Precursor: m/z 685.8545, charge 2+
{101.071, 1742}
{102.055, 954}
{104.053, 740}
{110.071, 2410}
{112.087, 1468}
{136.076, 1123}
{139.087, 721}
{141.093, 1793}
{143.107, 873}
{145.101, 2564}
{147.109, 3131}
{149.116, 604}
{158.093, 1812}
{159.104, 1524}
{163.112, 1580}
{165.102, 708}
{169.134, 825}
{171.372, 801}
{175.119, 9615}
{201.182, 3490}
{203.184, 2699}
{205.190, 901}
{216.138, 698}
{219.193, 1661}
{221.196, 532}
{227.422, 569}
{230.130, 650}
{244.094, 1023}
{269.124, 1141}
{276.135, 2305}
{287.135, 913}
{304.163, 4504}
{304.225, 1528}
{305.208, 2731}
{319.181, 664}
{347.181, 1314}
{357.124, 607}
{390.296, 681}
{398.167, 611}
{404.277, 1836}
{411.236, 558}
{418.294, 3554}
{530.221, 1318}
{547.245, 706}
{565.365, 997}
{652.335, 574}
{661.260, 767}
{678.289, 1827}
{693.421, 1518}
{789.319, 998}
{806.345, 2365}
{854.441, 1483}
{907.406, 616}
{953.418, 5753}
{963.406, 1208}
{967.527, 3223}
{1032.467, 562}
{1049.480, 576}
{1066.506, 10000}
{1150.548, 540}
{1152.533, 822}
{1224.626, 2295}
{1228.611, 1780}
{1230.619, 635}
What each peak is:
175.12	y1+ +R
304.16	y2+ +E
547.25	y4+ +NE
678.29	y5+ +M
806.35	y6+ +Q
953.42	y7+ +F
418.29	b1+ +[iTRAQ8plex]-I
565.37	b2+ +F
693.42	b3+ +Q
158.09	y1-NH3+
287.14	y2-NH3+
530.22	y4-NH3+
661.26	y5-NH3+
789.32	y6-NH3+
390.30	a1+
101.07	imm Q
102.06	imm E
104.05	imm M
112.09	imm R-NH3
Suggested sequence: [iTRAQ8plex]-IFQMNEER
Confidence: 99%
Modifications: an iTRAQ 8-plex tag on the N-terminus
Formula: C52[13C]7H95N16[15N]O18S
Monoisotopic mass: 1369.6967 Da
Precursor mass error: -1.6 ppm
Cleavages seen: 6 of 7
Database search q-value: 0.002
Measured neutral mass: 1369.694 Da
Residues the ladder does not order: N5-E6

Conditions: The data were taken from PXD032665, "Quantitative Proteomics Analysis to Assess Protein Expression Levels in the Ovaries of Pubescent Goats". Source species: Capra hircus. Recorded for this sample: strain: Anhui white goat; material: ovary; itraq mix: prepubertal and pubertal ovaries. The peptides result from digestion with trypsin. Recorded on Q Exactive HF.